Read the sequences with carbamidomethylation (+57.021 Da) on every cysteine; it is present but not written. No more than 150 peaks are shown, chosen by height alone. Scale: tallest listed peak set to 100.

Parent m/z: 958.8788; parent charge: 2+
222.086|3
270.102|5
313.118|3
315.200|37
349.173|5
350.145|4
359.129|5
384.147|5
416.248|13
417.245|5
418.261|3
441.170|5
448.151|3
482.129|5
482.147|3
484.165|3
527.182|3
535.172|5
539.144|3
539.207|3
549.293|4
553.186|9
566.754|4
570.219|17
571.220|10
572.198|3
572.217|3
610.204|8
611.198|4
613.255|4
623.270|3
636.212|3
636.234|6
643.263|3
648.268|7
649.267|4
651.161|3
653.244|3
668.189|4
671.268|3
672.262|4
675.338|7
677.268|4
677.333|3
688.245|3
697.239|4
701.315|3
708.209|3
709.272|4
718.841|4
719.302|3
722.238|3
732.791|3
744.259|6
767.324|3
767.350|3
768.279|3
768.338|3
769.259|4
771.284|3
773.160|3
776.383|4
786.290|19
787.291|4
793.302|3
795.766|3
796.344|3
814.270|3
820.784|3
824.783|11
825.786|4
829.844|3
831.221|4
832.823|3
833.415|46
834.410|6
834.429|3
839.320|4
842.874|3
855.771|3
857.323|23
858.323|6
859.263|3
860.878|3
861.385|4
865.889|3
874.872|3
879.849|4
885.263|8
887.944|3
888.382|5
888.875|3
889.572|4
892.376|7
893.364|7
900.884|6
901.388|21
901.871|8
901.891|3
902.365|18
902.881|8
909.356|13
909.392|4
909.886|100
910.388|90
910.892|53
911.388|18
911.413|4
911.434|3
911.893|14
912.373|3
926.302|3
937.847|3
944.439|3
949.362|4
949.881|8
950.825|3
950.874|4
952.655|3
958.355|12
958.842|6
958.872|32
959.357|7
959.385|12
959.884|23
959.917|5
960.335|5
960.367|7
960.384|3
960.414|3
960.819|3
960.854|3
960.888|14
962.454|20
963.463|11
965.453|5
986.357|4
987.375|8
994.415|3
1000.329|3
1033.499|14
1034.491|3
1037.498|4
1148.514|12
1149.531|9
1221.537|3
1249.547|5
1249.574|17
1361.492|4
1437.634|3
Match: AS[Phospho]ENGETDAEGTQMTPAK
Conf.: 0.99
Modified residues: phosphorylation on S2; Chemical formula: C72H118N21O36PS; Monoisotopic mass: 1915.7507 Da; Matched intensity: 51%; Cleavages seen: 11 of 17; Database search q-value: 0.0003; Organism: Homo sapiens; Precursor neutral mass: 1915.743 Da; Peptide ends: one end was not made by the enzyme
Matched peaks: 315.20 [y3 +PAK], 416.25 [y4 +T], 675.34 [y6 +QM], 776.38 [y7 +T], 833.42 [y8 +G], 962.45 [y9 +E], 1033.50 [y10 +A], 1148.51 [y11 +D], 1249.57 [y12 +T], 482.13 [b4], 539.14 [b5 +G], 668.19 [b6 +E], 944.44 [y9-H2O], 270.10 [b3-H3PO4], 384.15 [b4-H3PO4], 441.17 [b5-H3PO4], 570.22 [b6-H3PO4], 651.16 [b6-NH3], 671.27 [b7-H3PO4], 786.29 [b8-H3PO4], 857.32 [b9-H3PO4], 986.36 [b10-H3PO4], 909.89 [p-H3PO4^2], 949.88 [p-H2O^2], 958.87 [p^2], 571.22 [b6-H3PO4 iso1], 787.29 [b8-H3PO4 iso1], 858.32 [b9-H3PO4 iso1], 910.39 [p-H3PO4^2 iso1], 910.89 [p-H3PO4^2 iso2], 911.39 [p-H3PO4^2 iso3], 963.46 [y9 iso1]

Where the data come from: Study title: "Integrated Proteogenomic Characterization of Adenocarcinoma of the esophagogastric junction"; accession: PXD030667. In terms of species, the sample is from Homo sapiens. Peptides were produced with trypsin as the protease. Which instrument? autoflex.